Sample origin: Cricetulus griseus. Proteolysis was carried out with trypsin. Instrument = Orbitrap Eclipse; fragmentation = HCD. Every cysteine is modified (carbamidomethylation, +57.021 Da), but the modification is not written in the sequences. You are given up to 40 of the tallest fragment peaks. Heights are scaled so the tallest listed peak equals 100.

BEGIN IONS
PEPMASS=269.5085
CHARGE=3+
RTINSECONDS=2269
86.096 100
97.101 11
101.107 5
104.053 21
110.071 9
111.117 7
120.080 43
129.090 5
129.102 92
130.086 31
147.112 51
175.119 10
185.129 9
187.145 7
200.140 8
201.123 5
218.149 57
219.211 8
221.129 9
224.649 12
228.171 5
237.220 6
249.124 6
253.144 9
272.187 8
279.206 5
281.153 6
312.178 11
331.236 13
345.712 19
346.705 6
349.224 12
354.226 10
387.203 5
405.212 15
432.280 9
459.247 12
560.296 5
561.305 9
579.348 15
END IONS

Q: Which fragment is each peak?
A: y1 147.112 | y2 218.149 | y3 331.236 | y4 432.280 | y5 579.348 | y6++ 354.226 | b2 228.171 | y1-H2O 129.102 | y1-NH3 130.086 | y2-H2O 200.140 | y2-NH3 201.123 | y6-NH3++ 345.712 | LA internal 185.129 | FT-CO internal 221.129 | FT internal 249.124 | Imm-L/I 86.096 | Imm-K 101.107 | Imm-F 120.080

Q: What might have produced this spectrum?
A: VKFTLAK
How sure: 99%